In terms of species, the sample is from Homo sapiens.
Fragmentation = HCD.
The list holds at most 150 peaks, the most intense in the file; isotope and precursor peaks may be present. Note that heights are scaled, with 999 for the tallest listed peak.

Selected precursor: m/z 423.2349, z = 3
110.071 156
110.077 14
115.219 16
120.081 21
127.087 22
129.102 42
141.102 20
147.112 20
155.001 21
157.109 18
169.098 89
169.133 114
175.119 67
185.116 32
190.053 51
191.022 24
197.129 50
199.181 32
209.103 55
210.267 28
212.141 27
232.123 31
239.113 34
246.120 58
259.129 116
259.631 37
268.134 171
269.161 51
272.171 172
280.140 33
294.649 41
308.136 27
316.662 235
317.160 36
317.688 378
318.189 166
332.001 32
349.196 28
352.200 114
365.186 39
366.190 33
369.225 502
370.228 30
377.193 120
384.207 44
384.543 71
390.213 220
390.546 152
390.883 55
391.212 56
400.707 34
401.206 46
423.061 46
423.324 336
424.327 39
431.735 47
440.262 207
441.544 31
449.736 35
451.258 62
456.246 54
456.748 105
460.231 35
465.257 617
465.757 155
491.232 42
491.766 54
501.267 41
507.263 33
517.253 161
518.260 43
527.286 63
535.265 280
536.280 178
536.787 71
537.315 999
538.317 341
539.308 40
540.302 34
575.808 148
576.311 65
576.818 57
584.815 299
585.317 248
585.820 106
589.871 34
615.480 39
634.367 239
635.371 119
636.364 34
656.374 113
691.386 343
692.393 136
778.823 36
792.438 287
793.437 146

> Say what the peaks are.
y1	175.119
y2	272.171
y3	369.225
y3²⁺	185.116
y4	440.262
y5	537.315
y5²⁺	269.161
y6	634.367
y6²⁺	317.688
y7	691.386
y8	792.438
y9²⁺	465.257
y12²⁺	584.815
y12³⁺	390.213
b2	197.129
y1-H2O	157.109
y3-NH3	352.200
y9-H2O²⁺	456.246
y10-H2O²⁺	491.766
y11-H2O²⁺	527.286
y12-H2O²⁺	575.808
a2	169.133
internal-PA-CO	141.102
internal-PA	169.098
internal-AH	209.103
internal-HT	239.113
internal-AAH	280.140
internal-PAAH	377.193
internal-PAAHTG	535.265
Imm-H	110.071
y6²⁺ isotope	318.189
y3 isotope	370.228
y12³⁺ isotope	390.546
y12³⁺ 2nd isotope	390.883
y9²⁺ isotope	465.757
y5 isotope	538.317
y12-H2O²⁺ isotope	576.311
y12-H2O²⁺ 2nd isotope	576.818
y12²⁺ isotope	585.317
y12²⁺ 2nd isotope	585.820
y6 isotope	635.371
y7 isotope	692.393
y8 isotope	793.437

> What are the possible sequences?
{"VPAAHTGPPAPPR": 0.99}